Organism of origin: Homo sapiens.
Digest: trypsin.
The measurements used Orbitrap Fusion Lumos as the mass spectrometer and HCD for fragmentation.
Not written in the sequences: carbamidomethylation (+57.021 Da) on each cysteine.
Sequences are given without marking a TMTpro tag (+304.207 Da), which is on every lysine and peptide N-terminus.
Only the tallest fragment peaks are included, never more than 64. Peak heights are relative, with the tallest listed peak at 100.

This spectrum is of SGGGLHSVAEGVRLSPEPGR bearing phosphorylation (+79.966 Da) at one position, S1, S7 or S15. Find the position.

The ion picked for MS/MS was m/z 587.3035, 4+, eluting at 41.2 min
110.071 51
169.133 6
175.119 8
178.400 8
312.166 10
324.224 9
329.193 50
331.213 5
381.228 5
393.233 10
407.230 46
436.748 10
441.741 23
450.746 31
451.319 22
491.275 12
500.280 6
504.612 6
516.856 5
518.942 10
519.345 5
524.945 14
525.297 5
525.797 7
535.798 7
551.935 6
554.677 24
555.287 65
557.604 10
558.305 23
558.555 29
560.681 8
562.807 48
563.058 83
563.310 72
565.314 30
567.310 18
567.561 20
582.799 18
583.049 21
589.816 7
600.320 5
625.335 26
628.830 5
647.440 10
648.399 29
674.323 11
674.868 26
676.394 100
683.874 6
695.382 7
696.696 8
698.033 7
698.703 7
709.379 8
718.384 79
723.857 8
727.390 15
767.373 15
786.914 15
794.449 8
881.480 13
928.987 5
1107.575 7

Modification site S15, peptide SGGGLHSVAEGVRLS[Phospho]PEPGR. The observation of b7^2 at 450.746, y12^2 at 674.323 and y13^2 at 723.857 is consistent with S15 and inconsistent with S7. The ions b6^2 at 407.230, b4 at 563.310 and b5 at 676.394 fit S15 and not S1.

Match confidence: 0.99
Ion assignments: imm H = 110.071, y1 = 175.119, y3-NH3 = 312.166, y3 = 329.193, b6^2 = 407.230, b7-H2O^2 = 441.741, b7^2 = 450.746, b8-H2O^2 = 491.275, b8^2 = 500.280, b13^3 = 504.612, y10-H3PO4^2 = 525.297, b9^2 = 535.798, y5 = 555.287, y15^3 = 557.604, prec-H3PO4^4 = 562.807, prec-H3PO4^4 isotope = 563.058, b4 = 563.310, prec-H2O^4 = 582.799, prec-NH3^4 = 583.049, y11-H3PO4^2 = 589.816, b10^2 = 600.320, y12-H3PO4^2 = 625.335, b11^2 = 628.830, a5 = 648.399, y12^2 = 674.323, y13-H3PO4^2 = 674.868, b5 = 676.394, y14-H3PO4^2 = 718.384, y13^2 = 723.857, y14^2 = 767.373, y15-H3PO4^2 = 786.914, y19-H3PO4^2 = 928.987